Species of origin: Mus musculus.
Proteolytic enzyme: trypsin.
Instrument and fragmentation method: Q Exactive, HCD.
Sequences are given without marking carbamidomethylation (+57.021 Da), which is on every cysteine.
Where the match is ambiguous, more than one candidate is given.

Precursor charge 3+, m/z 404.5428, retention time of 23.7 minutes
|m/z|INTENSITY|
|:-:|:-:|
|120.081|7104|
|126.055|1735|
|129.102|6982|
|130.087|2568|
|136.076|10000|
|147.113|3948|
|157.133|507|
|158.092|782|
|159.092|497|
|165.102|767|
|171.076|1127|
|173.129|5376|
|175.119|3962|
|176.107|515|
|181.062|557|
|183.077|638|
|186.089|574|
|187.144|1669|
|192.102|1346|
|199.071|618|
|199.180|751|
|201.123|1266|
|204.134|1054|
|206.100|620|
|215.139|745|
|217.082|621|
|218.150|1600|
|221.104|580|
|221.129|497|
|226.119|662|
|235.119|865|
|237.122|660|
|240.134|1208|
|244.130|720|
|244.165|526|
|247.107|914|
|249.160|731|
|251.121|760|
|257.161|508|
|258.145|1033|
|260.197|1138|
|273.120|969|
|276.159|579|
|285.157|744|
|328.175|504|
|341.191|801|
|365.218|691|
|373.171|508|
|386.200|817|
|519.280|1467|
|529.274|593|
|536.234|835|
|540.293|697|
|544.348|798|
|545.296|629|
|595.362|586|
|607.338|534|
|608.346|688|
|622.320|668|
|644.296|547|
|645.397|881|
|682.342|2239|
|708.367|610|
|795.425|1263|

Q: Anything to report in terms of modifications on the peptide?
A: No.

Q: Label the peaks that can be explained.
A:
147.113 y1 +K
276.159 y2 +E
519.280 y4 +DK
682.342 y5 +Y
795.425 y6 +L
217.082 b2 +ES
129.102 y1-H2O
130.087 y1-NH3
258.145 y2-H2O
199.071 b2-H2O
373.171 int DKE
536.234 int YDKE
136.076 Imm-Y

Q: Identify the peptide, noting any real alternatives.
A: ESSLLYDKEK 0.99

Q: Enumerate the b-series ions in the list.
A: b2.